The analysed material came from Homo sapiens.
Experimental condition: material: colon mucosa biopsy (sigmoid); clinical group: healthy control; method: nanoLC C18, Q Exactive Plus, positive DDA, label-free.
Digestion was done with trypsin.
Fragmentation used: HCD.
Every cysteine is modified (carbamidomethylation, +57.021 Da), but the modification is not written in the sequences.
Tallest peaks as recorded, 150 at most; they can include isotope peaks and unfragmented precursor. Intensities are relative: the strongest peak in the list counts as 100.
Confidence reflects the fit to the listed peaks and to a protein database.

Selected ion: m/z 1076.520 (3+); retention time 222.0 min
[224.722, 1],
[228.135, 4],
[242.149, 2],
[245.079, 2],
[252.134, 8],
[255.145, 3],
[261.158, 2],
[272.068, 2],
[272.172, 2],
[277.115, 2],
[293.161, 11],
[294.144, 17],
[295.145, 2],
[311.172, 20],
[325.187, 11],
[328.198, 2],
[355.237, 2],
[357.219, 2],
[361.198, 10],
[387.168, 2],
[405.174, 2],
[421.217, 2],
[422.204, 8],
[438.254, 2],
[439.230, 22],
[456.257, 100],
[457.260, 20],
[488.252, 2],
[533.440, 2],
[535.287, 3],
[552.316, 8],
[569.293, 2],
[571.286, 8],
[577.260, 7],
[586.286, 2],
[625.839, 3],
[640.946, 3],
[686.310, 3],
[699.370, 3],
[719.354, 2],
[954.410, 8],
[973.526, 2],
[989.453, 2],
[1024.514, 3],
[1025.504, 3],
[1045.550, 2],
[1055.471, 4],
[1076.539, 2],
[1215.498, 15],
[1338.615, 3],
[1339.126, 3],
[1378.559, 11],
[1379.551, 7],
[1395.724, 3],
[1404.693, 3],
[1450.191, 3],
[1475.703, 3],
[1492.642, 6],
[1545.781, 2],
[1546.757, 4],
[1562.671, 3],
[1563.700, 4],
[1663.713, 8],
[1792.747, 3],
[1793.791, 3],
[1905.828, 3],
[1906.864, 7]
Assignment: NPVQISQEQLLALETALYCTHMDDPSPR selected as M+1
Certainty: 0.35
Next best: NPVQISQEQ[+0.9840]LLALETALYCTHMDDPSPR 0.30; NPVQISQ[+0.9840]EQLLALETALYCTHMDDPSPR 0.25
Protein: Carbonic anhydrase 12 (CA12, O43570) | Position in protein: 241-268 | Protein's organism: Homo sapiens | Observed mass: 3226.538 Da (M+1 peak)
Peak identities (top candidate): VQ internal at 228.135, QI internal at 242.149, y2-NH3 at 255.145, y2 at 272.172, b3-H2O at 293.161, b3-NH3 at 294.144, b3-NH3 isotope at 295.145, b3 at 311.172, PVQ internal at 325.187, QLL internal at 355.237, b4-H2O at 421.217, b4-NH3 at 422.204, y4-H2O at 438.254, b4 at 439.230, y4 at 456.257, y4 isotope at 457.260, b5-NH3 at 535.287, b5 at 552.316, y5 at 571.286, y6 at 686.310, y8 at 954.410, b9 at 1024.514, y9 at 1055.471, y10 at 1215.498, y11 at 1378.559, y11 isotope at 1379.551, y25-NH3++ at 1450.191, y13 at 1562.671, y14 at 1663.713, y15 at 1792.747, y16 at 1905.828